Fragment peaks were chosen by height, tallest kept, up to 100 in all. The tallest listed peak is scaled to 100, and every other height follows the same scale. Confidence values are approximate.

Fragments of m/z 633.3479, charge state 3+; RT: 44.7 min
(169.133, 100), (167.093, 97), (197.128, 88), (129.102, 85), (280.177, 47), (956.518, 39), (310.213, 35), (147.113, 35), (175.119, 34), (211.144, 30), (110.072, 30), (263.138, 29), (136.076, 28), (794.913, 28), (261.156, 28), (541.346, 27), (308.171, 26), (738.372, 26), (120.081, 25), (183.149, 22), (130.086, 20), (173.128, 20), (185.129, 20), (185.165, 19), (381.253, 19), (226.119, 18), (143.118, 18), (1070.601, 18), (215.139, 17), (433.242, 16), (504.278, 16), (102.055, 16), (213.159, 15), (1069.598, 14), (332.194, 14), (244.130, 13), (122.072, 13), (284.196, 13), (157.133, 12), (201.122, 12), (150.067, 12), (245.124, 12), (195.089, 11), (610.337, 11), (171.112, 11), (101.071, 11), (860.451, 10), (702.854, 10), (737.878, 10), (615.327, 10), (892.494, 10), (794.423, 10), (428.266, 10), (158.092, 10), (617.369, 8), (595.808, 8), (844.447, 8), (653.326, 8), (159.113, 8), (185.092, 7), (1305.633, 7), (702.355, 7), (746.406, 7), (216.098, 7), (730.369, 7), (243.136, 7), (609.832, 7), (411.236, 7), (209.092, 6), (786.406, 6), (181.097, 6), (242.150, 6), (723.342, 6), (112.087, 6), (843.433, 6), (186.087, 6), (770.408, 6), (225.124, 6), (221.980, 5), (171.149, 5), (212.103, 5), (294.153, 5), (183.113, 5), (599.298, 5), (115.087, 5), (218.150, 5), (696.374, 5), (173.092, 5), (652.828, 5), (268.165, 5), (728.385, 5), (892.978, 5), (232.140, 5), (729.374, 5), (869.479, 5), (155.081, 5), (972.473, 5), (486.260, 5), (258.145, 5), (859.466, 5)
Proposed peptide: IPVIAVDSDKNQ(deam)LATANK [fairly high, 95%] / IPVIAVDSDKN(deam)QLATANK [very low, 5%]
The site of the modification is ambiguous.
Calculated mass: 1897.0157 Da
Explained intensity: 31%
Source protein: Peroxisomal bifunctional enzyme (EHHADH, Q08426)
Taxon: Homo sapiens
Order not shown by the fragments: S8-K10
Fragment ions for the leading candidate: 147.113: y1, 261.156: y2, 332.194: y3, 433.242: y4, 504.278: y5, 617.369: y6, 746.406: y7, 860.451: y8, 595.808: y11++, 1305.633: y12, 653.326: y12++, 702.854: y13++, 738.372: y14++, 794.913: y15++, 844.447: y16++, 892.978: y17++, 211.144: b2, 310.213: b3, 129.102: y1-H2O, 130.086: y1-NH3, 244.130: y2-NH3, 486.260: y5-H2O, 728.385: y7-H2O, 729.374: y7-NH3, 843.433: y8-NH3, 786.406: y15-NH3++, 183.149: a2, 284.196: int. VIA, 381.253: int. PVIA

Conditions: Species: Homo sapiens. Conditions of this sample: material: liver tissue; method: LC-MS/MS, Q Exactive HF. For digestion, trypsin was used. Spectra were acquired by HCD fragmentation.